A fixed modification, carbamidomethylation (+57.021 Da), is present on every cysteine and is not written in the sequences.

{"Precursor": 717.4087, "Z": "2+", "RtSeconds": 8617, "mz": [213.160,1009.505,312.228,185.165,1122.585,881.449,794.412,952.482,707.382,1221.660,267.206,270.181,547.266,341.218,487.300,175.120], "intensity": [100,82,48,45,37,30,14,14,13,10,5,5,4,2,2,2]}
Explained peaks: 175.120 -> y1 +R, 487.300 -> y5, 707.382 -> y7 +GY, 794.412 -> y8 +S, 881.449 -> y9 +S, 952.482 -> y10 +A, 1009.505 -> y11 +G, 1122.585 -> y12 +I, 1221.660 -> y13 +V, 213.160 -> b2 +VL, 312.228 -> b3 +V, 185.165 -> a2, 270.181 -> int. VIG, 341.218 -> int. VIGA
Suggested sequence: VLVIGASSGYGLAAR
Assignment confidence: 99%
Next best: -
Mods: none
Backbone bonds with an ion: 9 of 14
From protein: Enoyl-[acyl-carrier-protein] reductase [NADH] (fabV, Q88E33)
Species: Pseudomonas putida

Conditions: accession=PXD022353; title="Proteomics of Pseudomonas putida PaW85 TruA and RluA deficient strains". The sample analysed here came from Pseudomonas putida KT2440. Experimental condition: strain: PaW85 (KT2440 isogenic); material: whole cells; genotype: truA deletion; medium: M9 glucose + casamino acids; time: mid-log phase. Digestion was done with trypsin. What were the spectra measured on? LTQ Orbitrap XL.